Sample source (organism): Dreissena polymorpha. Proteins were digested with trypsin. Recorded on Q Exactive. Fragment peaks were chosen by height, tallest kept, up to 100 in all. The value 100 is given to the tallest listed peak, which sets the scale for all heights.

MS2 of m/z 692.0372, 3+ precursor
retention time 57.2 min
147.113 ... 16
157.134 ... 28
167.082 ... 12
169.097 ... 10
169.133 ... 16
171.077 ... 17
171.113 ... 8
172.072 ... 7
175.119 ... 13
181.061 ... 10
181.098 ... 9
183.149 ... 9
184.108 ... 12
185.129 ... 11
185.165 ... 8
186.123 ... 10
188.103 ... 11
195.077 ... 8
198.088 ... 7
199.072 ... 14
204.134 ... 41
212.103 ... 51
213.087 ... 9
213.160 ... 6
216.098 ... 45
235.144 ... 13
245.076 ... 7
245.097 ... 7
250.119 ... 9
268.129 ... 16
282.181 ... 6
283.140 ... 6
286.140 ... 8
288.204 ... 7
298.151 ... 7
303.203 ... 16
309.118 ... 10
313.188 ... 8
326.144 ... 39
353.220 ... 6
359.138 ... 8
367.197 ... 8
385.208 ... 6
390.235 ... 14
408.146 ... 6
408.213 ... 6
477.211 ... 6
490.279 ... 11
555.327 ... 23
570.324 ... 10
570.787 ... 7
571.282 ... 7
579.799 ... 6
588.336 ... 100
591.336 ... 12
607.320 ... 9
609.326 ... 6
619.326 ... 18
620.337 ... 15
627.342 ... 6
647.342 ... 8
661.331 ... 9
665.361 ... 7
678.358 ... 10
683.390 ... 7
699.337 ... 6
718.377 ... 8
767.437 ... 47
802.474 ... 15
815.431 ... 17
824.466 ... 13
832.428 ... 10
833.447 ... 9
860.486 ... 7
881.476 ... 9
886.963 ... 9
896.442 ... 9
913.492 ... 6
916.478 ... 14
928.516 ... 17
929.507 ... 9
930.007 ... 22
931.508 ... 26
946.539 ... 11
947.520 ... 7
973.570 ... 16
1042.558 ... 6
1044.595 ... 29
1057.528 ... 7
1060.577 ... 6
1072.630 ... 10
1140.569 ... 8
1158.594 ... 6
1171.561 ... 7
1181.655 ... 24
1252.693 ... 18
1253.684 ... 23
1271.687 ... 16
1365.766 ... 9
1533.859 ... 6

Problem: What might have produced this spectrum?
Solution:
1) TNPNNPALAHLETIPTSVGK, probability 99%

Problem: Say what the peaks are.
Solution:
- y1, 147.113
- y2-H2O, 186.123
- a2, 188.103
- b2-H2O, 198.088
- b2-NH3, 199.072
- y2, 204.134
- b2, 216.098
- internal PTS-H2O, 268.129
- internal PAL, 282.181
- internal NPA, 283.140
- internal PTS, 286.140
- y3, 303.203
- internal NPN, 326.144
- internal PALA, 353.220
- internal PTSV, 385.208
- y4, 390.235
- internal PALAH, 490.279
- y6-H2O, 570.324
- y6, 588.336
- y11 2+, 591.336
- internal PNNPAL, 607.320
- y18 3+, 620.337
- y13 2+, 683.390
- y15 2+, 767.437
- y8, 802.474
- y16 2+, 824.466
- y17 2+, 881.476
- y9-H2O, 913.492
- y18 2+, 930.007
- y9, 931.508
- y10, 1044.595
- y11, 1181.655
- y12, 1252.693
- y13, 1365.766
- y15, 1533.859